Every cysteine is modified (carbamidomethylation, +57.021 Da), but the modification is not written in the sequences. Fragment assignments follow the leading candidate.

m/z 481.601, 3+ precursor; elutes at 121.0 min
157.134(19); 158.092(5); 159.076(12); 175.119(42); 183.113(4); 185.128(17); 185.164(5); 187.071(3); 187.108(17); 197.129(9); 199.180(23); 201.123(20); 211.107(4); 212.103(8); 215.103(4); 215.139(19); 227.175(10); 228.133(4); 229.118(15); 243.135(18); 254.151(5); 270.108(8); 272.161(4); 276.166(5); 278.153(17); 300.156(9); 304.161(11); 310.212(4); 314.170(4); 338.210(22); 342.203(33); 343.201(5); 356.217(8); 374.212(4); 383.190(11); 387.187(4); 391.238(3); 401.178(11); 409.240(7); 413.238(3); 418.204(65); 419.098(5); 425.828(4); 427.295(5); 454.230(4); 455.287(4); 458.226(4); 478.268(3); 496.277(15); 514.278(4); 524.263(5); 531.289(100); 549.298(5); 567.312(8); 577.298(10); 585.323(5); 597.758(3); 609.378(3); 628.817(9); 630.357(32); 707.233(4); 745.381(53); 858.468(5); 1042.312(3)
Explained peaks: 175.119: y1 +R | 304.161: y2 +E | 418.204: y3 +N | 531.289: y4 +L | 630.357: y5 +V | 745.381: y6 +D | 858.468: y7 +L | 243.135: b2 +EL | 356.217: b3 +L | 585.323: b6 +ASA | 158.092: y1-NH3 | 401.178: y3-NH3 | 338.210: b3-H2O | 409.240: b4-H2O | 496.277: b5-H2O | 567.312: b6-H2O | 215.139: a2 | 157.134: internal LA-CO | 159.076: internal AS | 185.128: internal LA | 187.108: internal DV-CO | 199.180: internal LL-CO | 201.123: internal LD-CO | 215.103: internal DV | 227.175: internal LL | 228.133: internal LN | 229.118: internal LD | 254.151: internal LAS-H2O | 272.161: internal LAS | 300.156: internal ALD | 387.187: internal SALD
Best match: ELLASALDVLNER [99%]
Formula: C62H107N17O22
Calculated mass: 1441.7777 Da
Share of listed intensity explained: 74%
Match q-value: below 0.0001
Order not shown by the fragments: E1-L2, A4-A6

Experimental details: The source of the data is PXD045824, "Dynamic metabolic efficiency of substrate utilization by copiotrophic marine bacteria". Species listed for the study: Alteromonas macleodii and Ruegeria pomeroyi DSS-3. Sample details: strain: DSS-3; material: cells; medium: acetate. The protein sample was treated with trypsin for digestion. MS instrument: Orbitrap Fusion.